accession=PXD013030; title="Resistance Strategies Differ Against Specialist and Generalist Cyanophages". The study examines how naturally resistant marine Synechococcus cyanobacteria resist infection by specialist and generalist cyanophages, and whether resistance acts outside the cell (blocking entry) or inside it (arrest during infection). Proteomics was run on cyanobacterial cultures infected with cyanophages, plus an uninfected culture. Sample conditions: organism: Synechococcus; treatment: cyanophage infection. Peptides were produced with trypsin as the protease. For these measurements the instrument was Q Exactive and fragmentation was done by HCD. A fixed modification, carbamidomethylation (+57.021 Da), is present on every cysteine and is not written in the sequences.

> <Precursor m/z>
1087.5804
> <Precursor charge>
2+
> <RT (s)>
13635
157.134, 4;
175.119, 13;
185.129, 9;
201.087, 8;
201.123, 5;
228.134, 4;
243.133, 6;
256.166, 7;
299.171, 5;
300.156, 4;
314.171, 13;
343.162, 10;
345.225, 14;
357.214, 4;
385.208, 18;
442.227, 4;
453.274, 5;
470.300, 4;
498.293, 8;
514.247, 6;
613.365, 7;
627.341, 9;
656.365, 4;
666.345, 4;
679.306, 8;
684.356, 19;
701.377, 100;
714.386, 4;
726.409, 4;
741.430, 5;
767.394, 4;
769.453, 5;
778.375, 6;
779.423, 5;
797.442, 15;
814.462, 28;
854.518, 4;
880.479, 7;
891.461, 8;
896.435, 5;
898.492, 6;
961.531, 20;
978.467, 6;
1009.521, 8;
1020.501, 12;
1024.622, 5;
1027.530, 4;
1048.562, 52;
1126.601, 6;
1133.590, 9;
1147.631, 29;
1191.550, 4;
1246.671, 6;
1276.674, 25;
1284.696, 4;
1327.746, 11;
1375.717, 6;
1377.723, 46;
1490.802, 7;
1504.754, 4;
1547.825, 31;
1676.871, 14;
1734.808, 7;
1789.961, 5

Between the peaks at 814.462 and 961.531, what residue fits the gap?
A gap of 147.069 fits phenylalanine (F), residue mass 147.068.

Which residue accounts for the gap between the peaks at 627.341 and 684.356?
The gap amounts to 57.015; the matching residue is glycine (G) at residue mass 57.021.

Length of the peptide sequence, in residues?
Peptide length = 20 residues.

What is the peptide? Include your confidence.
ALAELEGLTEVSFLPCVGLR
Certainty: firm, 99%

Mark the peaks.
* 157.134 = a_2
* 175.119 = y_1
* 185.129 = b_2
* 201.087 = int. AE
* 243.133 = int. EL
* 256.166 = b_3
* 300.156 = int. LEG
* 314.171 = int. LAE
* 345.225 = y_3
* 357.214 = a_4
* 385.208 = b_4
* 470.300 = a_5
* 498.293 = b_5
* 627.341 = b_6
* 656.365 = a_7
* 666.345 = b_7-H2O
* 684.356 = b_7
* 701.377 = y_6
* 797.442 = b_8
* 814.462 = y_7
* 880.479 = b_9-H2O
* 898.492 = b_9
* 961.531 = y_8
* 1009.521 = b_10-H2O
* 1027.530 = b_10
* 1048.562 = y_9
* 1126.601 = b_11
* 1147.631 = y_10
* 1276.674 = y_11
* 1377.723 = y_12
* 1490.802 = y_13
* 1547.825 = y_14
* 1676.871 = y_15
* 1789.961 = y_16

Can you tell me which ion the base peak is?
What appears at m/z 701.377 is y_6, namely the last 6 residues (PCVGLR), charge 1+.

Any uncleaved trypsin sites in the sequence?
No.